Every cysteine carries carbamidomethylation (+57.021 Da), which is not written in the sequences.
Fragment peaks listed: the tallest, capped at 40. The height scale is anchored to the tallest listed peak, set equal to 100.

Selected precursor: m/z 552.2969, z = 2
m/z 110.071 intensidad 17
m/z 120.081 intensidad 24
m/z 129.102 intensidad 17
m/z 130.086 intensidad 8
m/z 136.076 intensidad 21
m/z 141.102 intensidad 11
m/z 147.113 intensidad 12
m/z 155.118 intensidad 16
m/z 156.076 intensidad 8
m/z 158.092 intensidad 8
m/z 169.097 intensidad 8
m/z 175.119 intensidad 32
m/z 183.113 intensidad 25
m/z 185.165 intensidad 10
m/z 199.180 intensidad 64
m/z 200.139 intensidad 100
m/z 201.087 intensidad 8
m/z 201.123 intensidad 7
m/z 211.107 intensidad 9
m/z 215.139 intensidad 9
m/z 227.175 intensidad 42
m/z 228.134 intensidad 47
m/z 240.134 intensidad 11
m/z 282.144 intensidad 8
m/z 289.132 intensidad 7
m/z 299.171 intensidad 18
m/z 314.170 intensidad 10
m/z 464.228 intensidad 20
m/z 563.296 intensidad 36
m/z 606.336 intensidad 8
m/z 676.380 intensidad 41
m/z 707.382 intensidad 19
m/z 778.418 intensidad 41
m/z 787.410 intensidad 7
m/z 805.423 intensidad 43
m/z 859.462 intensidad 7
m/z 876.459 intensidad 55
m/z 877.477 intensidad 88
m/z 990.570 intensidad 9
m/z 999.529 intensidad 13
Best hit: NLAEIVSAMR
Conf.: 99%
Lower-ranked matches: none close
Modified residues: none | Elemental formula: C46H82N14O15S | Monoisotopic mass: 1102.5805 Da | Error: -1.1 ppm | Intensity explained: 48% | Bonds covered: 6 of 9 | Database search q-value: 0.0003
Annotation: 158.092 (y1-NH3) | 175.119 (y1) | 200.139 (a2) | 201.087 (int(AE)) | 211.107 (b2-NH3) | 228.134 (b2) | 282.144 (b3-NH3) | 289.132 (y2-NH3) | 299.171 (b3) | 314.170 (int(LAE)) | 464.228 (y4) | 563.296 (y5) | 676.380 (y6) | 787.410 (y7-H2O) | 805.423 (y7) | 876.459 (y8)

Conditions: Organisms in this study: Spodoptera frugiperda and Trichoplusia ni. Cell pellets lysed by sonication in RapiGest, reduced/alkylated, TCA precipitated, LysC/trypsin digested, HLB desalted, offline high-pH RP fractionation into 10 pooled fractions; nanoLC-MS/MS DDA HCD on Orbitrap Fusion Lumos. Experimental condition: strain: Sf21; material: cells; extract: tryptic peptides, high pH reversed-phase prefractionated; method: MaxQuant Andromeda peak list, HCD FTMS. The protease used was trypsin. Peaks come from MaxQuant's processed lists, in which most multiply charged fragments are given as 1+.